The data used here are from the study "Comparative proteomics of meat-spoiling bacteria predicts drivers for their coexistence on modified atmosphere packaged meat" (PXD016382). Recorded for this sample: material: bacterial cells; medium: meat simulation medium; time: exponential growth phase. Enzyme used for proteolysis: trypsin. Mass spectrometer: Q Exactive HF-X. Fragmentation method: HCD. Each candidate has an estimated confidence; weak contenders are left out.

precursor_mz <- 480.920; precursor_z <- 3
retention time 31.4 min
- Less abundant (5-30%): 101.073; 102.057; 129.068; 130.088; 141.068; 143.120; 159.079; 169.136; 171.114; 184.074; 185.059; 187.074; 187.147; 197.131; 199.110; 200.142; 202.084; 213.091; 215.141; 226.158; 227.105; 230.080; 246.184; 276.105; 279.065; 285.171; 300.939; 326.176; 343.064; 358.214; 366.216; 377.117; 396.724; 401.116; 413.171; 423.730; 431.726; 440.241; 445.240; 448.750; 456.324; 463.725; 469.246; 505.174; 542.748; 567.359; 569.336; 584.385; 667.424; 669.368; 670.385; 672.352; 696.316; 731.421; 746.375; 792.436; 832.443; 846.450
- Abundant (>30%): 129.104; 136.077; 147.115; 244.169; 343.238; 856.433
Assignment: PEADKETTPDIPK [secure]
Modified residues: none
Calculated monoisotopic mass: 1439.7144 Da
Explained intensity: 28%
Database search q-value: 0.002
Measured neutral mass: 1439.738 Da
Peptide ends: one end was not made by the enzyme
Order not shown by the fragments: A3-D4, K5-T7, P9-D10
Assigned peaks:
- 102.057: Imm-E
- 129.104: y1-H2O
- 130.088: y1-NH3
- 147.115: y1
- 199.110: a2
- 226.158: y2-H2O
- 227.105: b2
- 244.169: y2
- 285.171: y5²⁺
- 326.176: int PDI
- 413.171: b4
- 542.748: b10²⁺
- 569.336: y5
- 670.385: y6
- 672.352: y12²⁺